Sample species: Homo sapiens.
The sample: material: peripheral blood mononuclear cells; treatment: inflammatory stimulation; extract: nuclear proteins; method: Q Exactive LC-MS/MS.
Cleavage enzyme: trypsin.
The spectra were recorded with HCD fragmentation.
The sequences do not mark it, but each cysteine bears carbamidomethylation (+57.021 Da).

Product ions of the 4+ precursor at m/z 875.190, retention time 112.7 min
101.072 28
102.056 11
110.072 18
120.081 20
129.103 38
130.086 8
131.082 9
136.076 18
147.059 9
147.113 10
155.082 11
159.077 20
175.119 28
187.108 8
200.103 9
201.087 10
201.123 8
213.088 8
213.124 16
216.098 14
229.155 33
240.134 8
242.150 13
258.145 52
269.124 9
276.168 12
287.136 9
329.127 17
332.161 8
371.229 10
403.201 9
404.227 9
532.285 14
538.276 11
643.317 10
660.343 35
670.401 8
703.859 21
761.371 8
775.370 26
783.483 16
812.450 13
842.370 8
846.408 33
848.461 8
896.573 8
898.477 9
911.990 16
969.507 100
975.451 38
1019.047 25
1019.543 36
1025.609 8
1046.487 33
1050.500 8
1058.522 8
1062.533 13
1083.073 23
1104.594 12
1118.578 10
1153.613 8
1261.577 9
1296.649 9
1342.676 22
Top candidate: IRSIEALLEAGQARDAQDVQASQAEADQQQTR as its M+1 isotope
Certainty: probable, 90%
Modifications: none
Chemical formula: C142H238N48O55
Backbone bonds with an ion: 17 of 31
Species: Homo sapiens
Residues whose order the peaks leave open: I1-L7, L8-E9, A10-D15, A16-Q17, S22-Q23
Ion assignments: 969.51 [b18(2+)], 975.45 [y8], 1019.54 [b19(2+) M+1], 660.34 [y5], 846.41 [y7], 1046.49 [y9], 101.07 [imm. Q], 175.12 [y1], 775.37 [y6], 1019.05 [b19(2+)], 1083.07 [b20(2+)], 159.08 [internal-AS], 783.48 [b7], 911.99 [b17(2+)], 532.29 [y4], 216.10 [internal-SQ], 812.45 [b15(2+)], 276.17 [y2], 102.06 [imm. E], 201.09 [internal-EA], 643.32 [y5-17], 1118.58 [b21(2+)], 200.10 [internal-QA], 404.23 [y3], 269.12 [internal-QAS-18], 131.08 [internal-AS-28], 1261.58 [y11], 287.14 [internal-QAS], 1025.61 [b9], 201.12 [internal-SI]